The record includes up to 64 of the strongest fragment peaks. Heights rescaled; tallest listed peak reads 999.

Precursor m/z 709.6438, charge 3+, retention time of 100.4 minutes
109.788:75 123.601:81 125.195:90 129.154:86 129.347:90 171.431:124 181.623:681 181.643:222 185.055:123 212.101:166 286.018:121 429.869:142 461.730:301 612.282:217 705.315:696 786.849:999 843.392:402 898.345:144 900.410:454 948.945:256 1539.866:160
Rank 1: DDPNLYGEWDFEEWRR
Certainty: very likely
Elemental formula: C96H127N25O31 | Theoretical neutral mass: 2125.9130 Da | Error: -1.6 ppm | Intensity explained: 62% | Bonds covered: 7 of 15 | Order not shown by the fragments: G7-E8, W9-D10, F11-R16
Matched peaks:
212.101 int(PN)
461.730 y6++
612.282 y8++
705.315 y10++
786.849 y11++
843.392 y12++
900.410 y13++
948.945 y14++

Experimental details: Species sampled: Arabidopsis thaliana. Immunoprecipitation of tagged DCS proteins, on-bead Lys-C/trypsin digestion, StageTip cleanup; Easy-nLC 1200 with a 35 cm C18 column, 75 min gradient; Orbitrap Eclipse DDA with HCD fragmentation and ion-trap MS2. Recorded for this sample: genotype: DCS1 overexpression (YFP tag); treatment: immunoprecipitation bait DCS1 (YFP tag). Digestion: trypsin. Precursor fragmentation: HCD.